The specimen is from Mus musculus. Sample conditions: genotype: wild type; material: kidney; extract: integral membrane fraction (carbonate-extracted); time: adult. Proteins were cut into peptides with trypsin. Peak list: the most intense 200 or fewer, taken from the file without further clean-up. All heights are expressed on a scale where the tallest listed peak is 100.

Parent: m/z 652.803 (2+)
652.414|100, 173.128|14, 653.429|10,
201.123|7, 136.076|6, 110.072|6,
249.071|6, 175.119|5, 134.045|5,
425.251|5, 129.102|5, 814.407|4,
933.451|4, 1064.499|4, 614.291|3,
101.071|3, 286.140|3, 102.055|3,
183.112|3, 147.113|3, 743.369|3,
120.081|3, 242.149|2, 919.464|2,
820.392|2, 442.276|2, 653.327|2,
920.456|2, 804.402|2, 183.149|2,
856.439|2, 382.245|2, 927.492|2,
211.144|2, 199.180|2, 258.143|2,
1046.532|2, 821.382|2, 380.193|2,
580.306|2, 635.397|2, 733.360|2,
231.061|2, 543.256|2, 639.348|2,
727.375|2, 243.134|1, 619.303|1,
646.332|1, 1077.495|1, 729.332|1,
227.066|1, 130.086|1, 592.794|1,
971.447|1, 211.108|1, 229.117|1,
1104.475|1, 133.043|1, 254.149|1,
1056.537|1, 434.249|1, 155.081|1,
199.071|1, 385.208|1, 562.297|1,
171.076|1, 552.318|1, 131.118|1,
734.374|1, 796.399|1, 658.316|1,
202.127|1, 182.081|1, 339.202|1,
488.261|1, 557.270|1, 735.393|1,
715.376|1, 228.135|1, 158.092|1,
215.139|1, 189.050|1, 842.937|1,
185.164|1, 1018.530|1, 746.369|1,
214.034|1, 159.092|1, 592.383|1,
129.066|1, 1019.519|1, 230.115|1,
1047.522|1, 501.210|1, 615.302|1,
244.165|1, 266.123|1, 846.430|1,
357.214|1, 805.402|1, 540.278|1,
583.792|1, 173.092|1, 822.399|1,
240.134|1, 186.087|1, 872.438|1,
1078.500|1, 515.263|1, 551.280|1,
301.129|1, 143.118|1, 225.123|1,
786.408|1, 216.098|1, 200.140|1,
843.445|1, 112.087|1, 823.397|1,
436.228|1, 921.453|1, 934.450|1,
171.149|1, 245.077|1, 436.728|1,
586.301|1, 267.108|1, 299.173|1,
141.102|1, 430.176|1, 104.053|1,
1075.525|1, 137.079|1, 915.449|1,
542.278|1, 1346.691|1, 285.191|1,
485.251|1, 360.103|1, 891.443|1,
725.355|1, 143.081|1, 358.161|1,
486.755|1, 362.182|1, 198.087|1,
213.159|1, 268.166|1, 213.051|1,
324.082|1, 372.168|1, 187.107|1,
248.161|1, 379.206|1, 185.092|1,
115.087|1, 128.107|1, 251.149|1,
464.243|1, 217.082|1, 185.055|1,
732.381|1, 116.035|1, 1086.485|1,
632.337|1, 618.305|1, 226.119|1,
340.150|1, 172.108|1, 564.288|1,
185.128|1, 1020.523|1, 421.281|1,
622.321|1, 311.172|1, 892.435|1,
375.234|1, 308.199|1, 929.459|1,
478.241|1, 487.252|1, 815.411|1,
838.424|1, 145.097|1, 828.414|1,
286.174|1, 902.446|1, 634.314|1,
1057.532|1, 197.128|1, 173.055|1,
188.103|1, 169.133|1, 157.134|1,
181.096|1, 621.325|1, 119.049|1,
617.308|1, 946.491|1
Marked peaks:
- y1 +D, 134.045
- y2 +D, 249.071
- y9, 1104.475
- b2 +TV, 201.123
- b5 +LEH, 580.306
- b6 +Y, 743.369
- b7 +A, 814.407
- b8 +L, 927.492
- b9 +E, 1056.537
- y1-H2O, 116.035
- y2-H2O, 231.061
- y3-H2O, 360.103
- b2-H2O, 183.112
- b5-H2O, 562.297
- b6-H2O, 725.355
- b7-H2O, 796.399
- a2, 173.128
- a6, 715.376
- a7, 786.408
- internal LED-H2O, 340.150
- internal LED, 358.161
- internal LEH-H2O, 362.182
- internal HYA, 372.168
- internal LEH, 380.193
- internal HYAL, 485.251
- internal EHYA, 501.210
- internal LEHY, 543.256
- imm E, 102.055
- imm H, 110.072
- imm Y, 136.076
- imm Y 13C, 137.079
- b2 13C, 202.127
- b7 13C, 815.411
- b9 13C, 1057.532
Sequence: TVLEHYALEDD (confidence 0.99)
Modifications: none
Elemental formula: C57H85N13O22
Calculated mass: 1303.5932 Da
Intensity explained: 22%
Backbone bonds with an ion: 7 of 10
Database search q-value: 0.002
Source protein: Mitochondrial import inner membrane translocase subunit TIM50 (Timm50, Q9D880)
Residues: 296-306
Precursor neutral mass: 1303.591 Da
Peptide ends: one end was not made by the enzyme
Stretches of unproven order: T1-V2, L3-H5